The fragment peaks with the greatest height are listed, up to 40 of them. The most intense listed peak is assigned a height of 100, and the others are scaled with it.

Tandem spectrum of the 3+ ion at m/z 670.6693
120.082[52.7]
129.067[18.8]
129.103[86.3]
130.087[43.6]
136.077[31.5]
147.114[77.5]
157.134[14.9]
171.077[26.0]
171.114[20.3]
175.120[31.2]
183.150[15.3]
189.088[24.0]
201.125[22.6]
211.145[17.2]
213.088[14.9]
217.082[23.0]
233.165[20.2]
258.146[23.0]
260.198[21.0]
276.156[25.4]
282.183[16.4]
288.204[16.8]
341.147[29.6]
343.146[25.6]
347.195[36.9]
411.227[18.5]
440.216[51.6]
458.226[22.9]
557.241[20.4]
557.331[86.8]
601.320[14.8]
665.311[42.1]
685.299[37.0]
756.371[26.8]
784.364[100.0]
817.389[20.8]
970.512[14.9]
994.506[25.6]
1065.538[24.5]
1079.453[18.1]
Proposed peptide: RM[Oxidation]DFVPDESAIKTDEIK
Chance of being right: 60%
Precursor neutral mass: 2008.986 Da
Explained peaks:
  120.082 immonium F
  129.103 y1-H2O
  130.087 y1-NH3
  147.114 y1
  260.198 y2
  665.311 b5

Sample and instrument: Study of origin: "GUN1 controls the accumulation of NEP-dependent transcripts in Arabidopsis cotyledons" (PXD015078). Species: Arabidopsis thaliana. The sample: strain: Col-0; genotype: wild type; material: seedlings (cotyledons); treatment: none (no lincomycin); time: 6 days after sowing; extract: soluble protein fraction. The digestion used trypsin. Recorded on Q Exactive.